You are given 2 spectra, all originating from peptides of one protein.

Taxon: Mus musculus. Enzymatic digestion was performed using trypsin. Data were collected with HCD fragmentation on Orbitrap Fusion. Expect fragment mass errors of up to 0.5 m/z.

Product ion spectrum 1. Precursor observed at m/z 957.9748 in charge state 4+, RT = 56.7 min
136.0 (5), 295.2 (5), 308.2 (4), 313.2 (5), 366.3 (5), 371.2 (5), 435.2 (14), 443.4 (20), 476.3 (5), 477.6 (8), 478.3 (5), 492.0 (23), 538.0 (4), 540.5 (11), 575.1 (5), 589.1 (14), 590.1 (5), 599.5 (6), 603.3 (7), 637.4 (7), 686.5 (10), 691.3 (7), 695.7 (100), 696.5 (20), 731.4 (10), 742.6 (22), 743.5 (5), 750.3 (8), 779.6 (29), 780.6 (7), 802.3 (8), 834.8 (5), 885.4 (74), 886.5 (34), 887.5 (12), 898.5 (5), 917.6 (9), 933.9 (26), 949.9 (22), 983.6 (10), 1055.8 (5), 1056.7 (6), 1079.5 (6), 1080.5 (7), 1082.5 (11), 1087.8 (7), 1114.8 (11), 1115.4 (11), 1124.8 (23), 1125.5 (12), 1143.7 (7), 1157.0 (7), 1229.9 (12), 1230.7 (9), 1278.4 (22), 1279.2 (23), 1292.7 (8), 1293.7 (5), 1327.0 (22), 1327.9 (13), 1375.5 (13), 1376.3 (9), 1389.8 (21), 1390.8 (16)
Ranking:
#1 RYDPAQAT(+79.97)PPPPPLPSQYSQPAPPLSSSSLHIHSK 95%
Fragment assignments:
136.0 5 imm Y
295.2 5 none
308.2 4 none
313.2 5 none
366.3 5 b6 2+
371.2 5 y3
435.2 14 b3
443.4 20 b8-H3PO4 2+
476.3 5 none
477.6 8 none
478.3 5 none
492.0 23 b9-H3PO4 2+ or b8 2+
538.0 4 none
540.5 11 b10-H3PO4 2+
575.1 5 none
589.1 14 b11-H3PO4 2+ or b10 2+
590.1 5 none
599.5 6 none
603.3 7 none
637.4 7 b12-H3PO4 2+
686.5 10 none
691.3 7 none
695.7 100 y13 2+
696.5 20 none
731.4 10 b6
742.6 22 b14-H3PO4 2+
743.5 5 none
750.3 8 y21 3+
779.6 29 y15 2+
780.6 7 none
802.3 8 b7
834.8 5 none
885.4 74 b8-H3PO4
886.5 34 b8-H3PO4 M+1
887.5 12 none
898.5 5 b17-H3PO4 2+
917.6 9 y26 3+
933.9 26 p-H3PO4 4+
949.9 22 y27 3+
983.6 10 b8
1055.8 5 none
1056.7 6 none
1079.5 6 b10-H3PO4
1080.5 7 b9
1082.5 11 y10
1087.8 7 b20-H3PO4 2+
1114.8 11 none
1115.4 11 none
1124.8 23 y21 2+
1125.5 12 none
1143.7 7 none
1157.0 7 none
1229.9 12 y23 2+
1230.7 9 none
1278.4 22 y24 2+
1279.2 23 none
1292.7 8 y12
1293.7 5 y12 M+1
1327.0 22 y25 2+
1327.9 13 none
1375.5 13 y26 2+
1376.3 9 none
1389.8 21 y13
1390.8 16 y13 M+1

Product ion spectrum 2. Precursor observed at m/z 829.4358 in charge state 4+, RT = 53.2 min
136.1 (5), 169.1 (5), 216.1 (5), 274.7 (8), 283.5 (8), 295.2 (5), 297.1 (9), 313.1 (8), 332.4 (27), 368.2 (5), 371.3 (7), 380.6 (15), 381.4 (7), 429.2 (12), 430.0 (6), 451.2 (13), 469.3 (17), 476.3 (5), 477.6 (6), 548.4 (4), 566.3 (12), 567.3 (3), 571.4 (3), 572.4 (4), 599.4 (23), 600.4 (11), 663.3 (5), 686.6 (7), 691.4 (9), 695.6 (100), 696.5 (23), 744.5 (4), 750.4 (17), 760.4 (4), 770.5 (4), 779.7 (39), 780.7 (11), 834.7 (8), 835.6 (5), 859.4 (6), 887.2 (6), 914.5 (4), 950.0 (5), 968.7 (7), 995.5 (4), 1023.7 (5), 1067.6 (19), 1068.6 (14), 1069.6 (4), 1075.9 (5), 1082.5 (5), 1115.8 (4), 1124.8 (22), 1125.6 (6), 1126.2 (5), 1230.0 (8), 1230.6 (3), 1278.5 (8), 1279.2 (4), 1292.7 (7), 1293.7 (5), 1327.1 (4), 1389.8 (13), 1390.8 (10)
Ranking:
#1 PAQATPPPPPLPSQYSQPAPPLSSSSLHIHSK 99%
Fragment assignments:
136.1 5 imm Y
169.1 5 b2
216.1 5 y2-H2O
274.7 8 none
283.5 8 none
295.2 5 none
297.1 9 b3
313.1 8 none
332.4 27 b7 2+
368.2 5 b4
371.3 7 y3
380.6 15 b8 2+
381.4 7 none
429.2 12 b9 2+
430.0 6 none
451.2 13 b5-H2O
469.3 17 b5
476.3 5 none
477.6 6 none
548.4 4 b6-H2O
566.3 12 b6
567.3 3 b6 M+1
571.4 3 none
572.4 4 none
599.4 23 none
600.4 11 none
663.3 5 b7
686.6 7 none
691.4 9 none
695.6 100 y13 2+
696.5 23 none
744.5 4 none
750.4 17 y21 3+
760.4 4 b8
770.5 4 none
779.7 39 y15 2+
780.7 11 none
834.7 8 y16-H2O 2+
835.6 5 none
859.4 6 none
887.2 6 y17 2+
914.5 4 none
950.0 5 none
968.7 7 y18 2+
995.5 4 y9
1023.7 5 none
1067.6 19 b11
1068.6 14 b11 M+1
1069.6 4 none
1075.9 5 none
1082.5 5 y10
1115.8 4 none
1124.8 22 y21 2+
1125.6 6 none
1126.2 5 none
1230.0 8 none
1230.6 3 none
1278.5 8 y24 2+
1279.2 4 none
1292.7 7 y12
1293.7 5 y12 M+1
1327.1 4 none
1389.8 13 y13
1390.8 10 y13 M+1

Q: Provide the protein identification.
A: Tight junction protein 1 (Tjp1, P39447).